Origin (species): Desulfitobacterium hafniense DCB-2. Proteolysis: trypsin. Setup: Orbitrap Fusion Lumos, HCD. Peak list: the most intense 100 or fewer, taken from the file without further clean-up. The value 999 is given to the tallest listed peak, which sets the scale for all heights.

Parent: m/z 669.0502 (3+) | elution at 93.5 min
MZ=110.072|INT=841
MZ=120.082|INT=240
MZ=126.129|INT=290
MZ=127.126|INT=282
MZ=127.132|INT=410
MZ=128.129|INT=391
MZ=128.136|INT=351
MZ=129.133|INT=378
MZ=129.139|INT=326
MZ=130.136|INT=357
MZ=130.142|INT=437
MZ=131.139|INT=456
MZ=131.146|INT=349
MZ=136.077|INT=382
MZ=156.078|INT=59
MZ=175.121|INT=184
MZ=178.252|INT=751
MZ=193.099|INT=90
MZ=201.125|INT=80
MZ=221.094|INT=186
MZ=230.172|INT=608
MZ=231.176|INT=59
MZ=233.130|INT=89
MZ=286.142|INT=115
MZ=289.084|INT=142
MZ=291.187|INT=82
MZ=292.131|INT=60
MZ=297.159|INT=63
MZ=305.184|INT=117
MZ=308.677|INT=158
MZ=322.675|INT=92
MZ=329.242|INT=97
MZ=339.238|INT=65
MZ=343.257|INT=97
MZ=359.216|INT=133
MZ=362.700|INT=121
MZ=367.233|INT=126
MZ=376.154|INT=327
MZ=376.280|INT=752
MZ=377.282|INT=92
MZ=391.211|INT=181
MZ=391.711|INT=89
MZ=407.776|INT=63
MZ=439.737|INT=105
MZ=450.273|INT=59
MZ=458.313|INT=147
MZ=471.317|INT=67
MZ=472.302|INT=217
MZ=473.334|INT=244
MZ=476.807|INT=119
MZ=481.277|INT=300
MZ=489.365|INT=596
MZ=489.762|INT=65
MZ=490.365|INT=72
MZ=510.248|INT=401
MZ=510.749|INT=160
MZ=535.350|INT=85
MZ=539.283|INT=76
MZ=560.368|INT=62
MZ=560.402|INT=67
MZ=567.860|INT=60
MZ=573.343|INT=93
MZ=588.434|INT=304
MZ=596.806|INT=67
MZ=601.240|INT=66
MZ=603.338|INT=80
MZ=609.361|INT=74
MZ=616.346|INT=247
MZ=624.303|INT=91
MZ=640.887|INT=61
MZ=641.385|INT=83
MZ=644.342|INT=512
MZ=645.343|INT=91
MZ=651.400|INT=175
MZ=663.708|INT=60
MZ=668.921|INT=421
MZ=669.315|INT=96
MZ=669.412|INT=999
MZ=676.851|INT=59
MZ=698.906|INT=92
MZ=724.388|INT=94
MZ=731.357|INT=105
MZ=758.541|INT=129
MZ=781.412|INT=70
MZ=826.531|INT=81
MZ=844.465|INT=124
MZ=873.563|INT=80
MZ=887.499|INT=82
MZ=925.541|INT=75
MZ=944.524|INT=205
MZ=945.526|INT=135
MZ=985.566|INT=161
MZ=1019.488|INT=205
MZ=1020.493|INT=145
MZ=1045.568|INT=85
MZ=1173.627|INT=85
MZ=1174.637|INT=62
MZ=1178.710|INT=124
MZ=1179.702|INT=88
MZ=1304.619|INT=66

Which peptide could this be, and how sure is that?
#1 [TMT6plex]-HNYPYDIDGLVIK[TMT6plex] [0.99]

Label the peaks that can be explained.
376.280 y1
489.365 y2
588.434 y3
758.541 y5
873.563 y6
367.233 b1
481.277 b2
644.342 b3
322.675 b3^2
1019.488 b6
510.248 b6^2
624.303 b8^2
1304.619 b9
339.238 a1
616.346 a3
286.142 int. IDG
376.154 int. PYD
110.072 imm(H)
136.077 imm(Y)
230.172 intact tag
126.129 reporter ion
127.126 reporter ion
127.132 reporter ion
128.129 reporter ion
128.136 reporter ion
129.133 reporter ion
129.139 reporter ion
130.136 reporter ion
130.142 reporter ion
131.139 reporter ion
131.146 reporter ion
231.176 intact tag isotope
377.282 y1 isotope
490.365 y2 isotope
510.749 b6^2 isotope
645.343 b3 isotope
1020.493 b6 isotope

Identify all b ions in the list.
b1, b2, b3, b6, b8 and b9.

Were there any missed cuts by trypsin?
Missed sites: 0.

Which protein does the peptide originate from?
DNA ligase (ligA, B8FP44), residues 272 to 284.

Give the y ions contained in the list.
y1, y2, y3, y5 and y6.